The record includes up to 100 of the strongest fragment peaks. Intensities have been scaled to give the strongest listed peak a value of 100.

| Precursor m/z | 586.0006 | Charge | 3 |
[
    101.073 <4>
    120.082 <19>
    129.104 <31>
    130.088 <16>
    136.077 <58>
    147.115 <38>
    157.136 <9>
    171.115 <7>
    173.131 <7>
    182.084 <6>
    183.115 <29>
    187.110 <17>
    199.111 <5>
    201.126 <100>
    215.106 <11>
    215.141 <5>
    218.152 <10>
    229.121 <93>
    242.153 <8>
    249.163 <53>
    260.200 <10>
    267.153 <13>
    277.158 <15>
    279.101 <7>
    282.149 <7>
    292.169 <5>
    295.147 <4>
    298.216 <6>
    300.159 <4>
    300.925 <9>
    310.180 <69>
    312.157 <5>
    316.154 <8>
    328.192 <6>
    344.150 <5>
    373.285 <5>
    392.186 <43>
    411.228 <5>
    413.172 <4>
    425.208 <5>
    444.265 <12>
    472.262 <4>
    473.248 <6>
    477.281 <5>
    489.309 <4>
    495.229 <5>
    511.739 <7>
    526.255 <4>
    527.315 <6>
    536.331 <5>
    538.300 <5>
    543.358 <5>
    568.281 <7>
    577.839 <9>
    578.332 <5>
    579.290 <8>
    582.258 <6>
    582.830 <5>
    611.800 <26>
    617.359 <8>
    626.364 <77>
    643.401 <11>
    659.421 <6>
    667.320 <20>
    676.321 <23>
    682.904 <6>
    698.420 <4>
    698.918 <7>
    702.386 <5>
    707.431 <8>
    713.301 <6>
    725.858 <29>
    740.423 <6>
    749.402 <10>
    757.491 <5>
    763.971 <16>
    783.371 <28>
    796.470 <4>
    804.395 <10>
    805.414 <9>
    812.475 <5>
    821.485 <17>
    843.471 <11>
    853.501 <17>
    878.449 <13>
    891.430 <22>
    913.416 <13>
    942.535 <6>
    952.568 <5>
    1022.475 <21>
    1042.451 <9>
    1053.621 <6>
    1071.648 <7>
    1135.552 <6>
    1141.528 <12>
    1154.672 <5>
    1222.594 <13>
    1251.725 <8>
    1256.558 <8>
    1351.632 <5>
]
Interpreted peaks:
129.104,y1-H2O+
130.088,y1-NH3+
136.077,imm(Y)
147.115,y1+
201.126,y2-NH3+
218.152,y2+
242.153,internal AVA
249.163,a2+
277.158,b2+
282.149,internal PTT-H2O
300.159,internal PTT
392.186,b3+
489.309,y5+
527.315,y11++
577.839,y12++
617.359,y13-H2O++
626.364,y13++
659.421,y7+
682.904,y14++
740.423,y15++
796.470,y8+
853.501,y9+
952.568,y10+
1053.621,y11+
1154.672,y12+
1251.725,y13+
Putative peptide: LYDIPTTVGHAVASIAK (prob. 0.99)
Elemental formula: C80H130N20O24
Theoretical neutral mass: 1754.9567 Da
Error: +13.2 ppm
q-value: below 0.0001
Observed mass: 1754.980 Da
Order not fixed by the main ion series: L1-Y2, A11-V12, A13-I15

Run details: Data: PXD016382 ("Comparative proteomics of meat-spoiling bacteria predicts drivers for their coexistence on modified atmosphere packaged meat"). Recorded for this sample: material: bacterial cells; medium: meat simulation medium; time: exponential growth phase. Digestion protease: trypsin. MS/MS on Q Exactive HF-X, fragmentation by HCD.